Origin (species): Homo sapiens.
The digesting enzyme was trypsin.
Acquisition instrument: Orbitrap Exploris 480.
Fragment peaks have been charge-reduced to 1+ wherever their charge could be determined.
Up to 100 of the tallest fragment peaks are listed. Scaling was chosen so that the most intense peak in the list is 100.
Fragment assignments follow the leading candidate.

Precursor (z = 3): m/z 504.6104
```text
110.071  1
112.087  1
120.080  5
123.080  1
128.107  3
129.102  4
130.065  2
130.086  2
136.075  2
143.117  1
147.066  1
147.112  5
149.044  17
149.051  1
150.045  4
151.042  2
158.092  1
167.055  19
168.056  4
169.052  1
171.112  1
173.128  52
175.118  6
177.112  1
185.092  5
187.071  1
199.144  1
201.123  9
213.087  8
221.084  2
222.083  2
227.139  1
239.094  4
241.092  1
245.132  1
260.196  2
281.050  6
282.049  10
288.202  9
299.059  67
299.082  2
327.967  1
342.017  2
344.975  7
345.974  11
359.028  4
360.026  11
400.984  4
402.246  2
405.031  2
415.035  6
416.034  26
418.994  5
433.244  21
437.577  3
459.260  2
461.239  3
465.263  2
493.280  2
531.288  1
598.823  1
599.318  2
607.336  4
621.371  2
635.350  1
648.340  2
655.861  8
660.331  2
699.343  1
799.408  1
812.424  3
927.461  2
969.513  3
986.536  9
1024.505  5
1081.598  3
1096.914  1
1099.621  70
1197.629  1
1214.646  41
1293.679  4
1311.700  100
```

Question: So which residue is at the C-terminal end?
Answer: Arginine, symbol R.

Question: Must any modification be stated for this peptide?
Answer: Yes (deamidation on Q9).

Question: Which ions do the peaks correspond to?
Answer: 112.09 [immonium R-NH3] | 143.12 [internal LG-CO] | 158.09 [y1-NH3] | 171.11 [internal LG] | 173.13 [a2] | 175.12 [y1] | 185.09 [internal PD-CO] | 201.12 [b2] | 213.09 [internal PD] | 288.20 [y2] | 402.25 [y3] | 465.26 [y7^2] | 531.29 [y4] | 598.82 [y10-H2O^2] | 599.32 [y10-NH3^2] | 660.33 [y5] | 799.41 [y6-NH3] | 969.51 [y8-NH3] | 986.54 [y8] | 1099.62 [y9] | 1197.63 [y10-NH3] | 1214.65 [y10] | 1293.68 [y11-H2O] | 1311.70 [y11]

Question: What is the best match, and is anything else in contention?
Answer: SLPDLGLRQ[Deamidated]ENIR
How sure: confident

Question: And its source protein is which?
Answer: Pyruvate carboxylase, mitochondrial (PC, P11498), residues 356 to 368.

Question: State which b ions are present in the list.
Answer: b2.

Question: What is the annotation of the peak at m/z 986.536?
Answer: The identity of the m/z 986.536 peak is y8: the last 8 residues (GLRQENIR), charge 1+.